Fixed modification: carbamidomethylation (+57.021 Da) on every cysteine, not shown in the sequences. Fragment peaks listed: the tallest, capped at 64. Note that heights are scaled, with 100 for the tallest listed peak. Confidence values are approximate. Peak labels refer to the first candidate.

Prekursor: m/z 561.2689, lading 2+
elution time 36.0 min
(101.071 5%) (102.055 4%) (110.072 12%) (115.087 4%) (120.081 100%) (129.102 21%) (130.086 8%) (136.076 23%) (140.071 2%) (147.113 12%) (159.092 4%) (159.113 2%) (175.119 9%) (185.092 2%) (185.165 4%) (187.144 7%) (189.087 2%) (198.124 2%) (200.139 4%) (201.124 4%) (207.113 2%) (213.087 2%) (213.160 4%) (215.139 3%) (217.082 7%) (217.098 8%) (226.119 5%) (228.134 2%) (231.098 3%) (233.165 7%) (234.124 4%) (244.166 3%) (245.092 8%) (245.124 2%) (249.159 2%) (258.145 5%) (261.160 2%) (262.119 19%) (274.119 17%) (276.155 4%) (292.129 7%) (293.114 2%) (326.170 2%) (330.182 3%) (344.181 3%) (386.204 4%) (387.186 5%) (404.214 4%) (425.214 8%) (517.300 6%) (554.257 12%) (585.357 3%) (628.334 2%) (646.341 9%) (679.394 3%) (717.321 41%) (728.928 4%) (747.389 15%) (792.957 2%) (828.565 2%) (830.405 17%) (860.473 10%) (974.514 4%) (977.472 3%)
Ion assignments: 175.119 -> y1 | 425.214 -> y3 | 554.257 -> y4 | 717.321 -> y5 | 830.405 -> y6 | 977.472 -> y7 | 292.129 -> b3 | 245.124 -> y2-17 | 274.119 -> b3-18 | 233.165 -> internal FL-28 | 261.160 -> internal FL | 293.114 -> internal YE | 102.055 -> imm(E) | 120.081 -> imm(F) | 136.076 -> imm(Y)
Peptide candidates:
* GSFLYEYSR, probability 0.99
Modified residues: none; Calculated mass: 1120.5189 Da; Intensity explained: 49%; Cleavages seen: 6 of 8; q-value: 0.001; Precursor neutral mass: 1120.523 Da; Residues whose order the peaks leave open: G1-S2, Y7-S8

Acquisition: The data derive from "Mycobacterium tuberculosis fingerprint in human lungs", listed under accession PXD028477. Species listed for the study: Homo sapiens and Mycobacterium tuberculosis H37Rv. EBC lyophilised; 35 µg protein in 5% SDS, TCEP/chloroacetamide, S-Trap trypsin digestion; nanoLC C18 50 cm, 60 min gradient, Q Exactive HF-X DDA top12 HCD; Mascot search against human and M. tuberculosis H37Rv. Recorded for this sample: material: exhaled breath condensate; extract: total protein, trypsin digest. The protease used was trypsin. MS/MS acquired on Q Exactive HF-X.